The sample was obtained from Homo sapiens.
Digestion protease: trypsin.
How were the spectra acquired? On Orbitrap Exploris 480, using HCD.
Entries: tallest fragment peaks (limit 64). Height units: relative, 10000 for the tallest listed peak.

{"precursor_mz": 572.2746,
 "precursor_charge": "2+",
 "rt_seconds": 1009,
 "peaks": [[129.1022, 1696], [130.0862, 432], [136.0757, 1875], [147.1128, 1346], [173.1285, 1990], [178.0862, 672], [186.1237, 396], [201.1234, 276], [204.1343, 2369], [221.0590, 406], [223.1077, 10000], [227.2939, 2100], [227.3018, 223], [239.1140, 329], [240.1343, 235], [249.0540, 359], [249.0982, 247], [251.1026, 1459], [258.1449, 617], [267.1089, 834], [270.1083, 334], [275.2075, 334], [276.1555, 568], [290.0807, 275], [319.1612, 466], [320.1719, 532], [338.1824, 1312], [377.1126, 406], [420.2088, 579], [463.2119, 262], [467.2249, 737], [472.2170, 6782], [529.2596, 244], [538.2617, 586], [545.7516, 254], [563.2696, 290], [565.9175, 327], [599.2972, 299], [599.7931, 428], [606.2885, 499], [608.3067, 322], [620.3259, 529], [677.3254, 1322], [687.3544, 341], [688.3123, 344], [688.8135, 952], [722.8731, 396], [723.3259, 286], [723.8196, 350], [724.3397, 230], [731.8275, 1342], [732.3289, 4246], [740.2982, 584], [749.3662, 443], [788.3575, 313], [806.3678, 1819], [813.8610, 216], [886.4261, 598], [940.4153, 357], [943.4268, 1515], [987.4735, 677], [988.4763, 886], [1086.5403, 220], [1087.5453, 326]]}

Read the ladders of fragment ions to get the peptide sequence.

The precursor ion at m/z 572.2746 carries charge 2+, so its neutral mass is 1142.535 Da.

y series | from C-terminus | start H2O + H+ (19.018):
y1 147.1128: +128.0950 = K
y2 204.1343: +57.0215 = G
y3 319.1612: +115.0269 = D
y4 420.2088: +101.0476 = T
y5 606.2885: +186.0797 = W
y6 677.3254: +71.0369 = A
y7 806.3678: +129.0424 = E
y8 943.4268: +137.0590 = H
Gap from the last y ion to MH+: 200.12 = a gap consistent with L/I + S, or T + V

b ions, from the N-terminus, starting at a proton (1.007):
b2 201.1234: +200.1161 = a gap consistent with L/I + S, or T + V
b3 338.1824: +137.0590 = H
b4 467.2249: +129.0425 = E
b5 538.2617: +71.0368 = A
b6 724.3397: +186.0780 = W
b8 940.4153: +216.0756 = a gap consistent with D + T, or E + S
MH+ minus water minus the last b ion: 185.12 = a gap consistent with G + K

Partial sequence: (200.1161 Da)HEAWTDGK.

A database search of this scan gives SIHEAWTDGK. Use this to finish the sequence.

SI weighs 200.116, for the gap of 200.1161.
Its calculated mass is 1142.536 Da, and the precursor gives 1142.535.

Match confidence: firm
Ions assigned: [(472.2170, "y8²⁺"), (204.1343, "y2"), (173.1285, "a2"), (806.3678, "y7"), (129.1022, "y1-H2O"), (943.4268, "y8"), (147.1128, "y1"), (677.3254, "y6"), (338.1824, "b3"), (467.2249, "b4"), (538.2617, "b5"), (420.2088, "y4"), (320.1719, "b3-H2O"), (606.2885, "y5"), (319.1612, "y3"), (130.0862, "y1-NH3"), (186.1237, "y2-H2O"), (940.4153, "b8"), (788.3575, "y7-H2O"), (563.2696, "parent-H2O²⁺"), (201.1234, "b2"), (463.2119, "y8-H2O²⁺"), (724.3397, "b6")]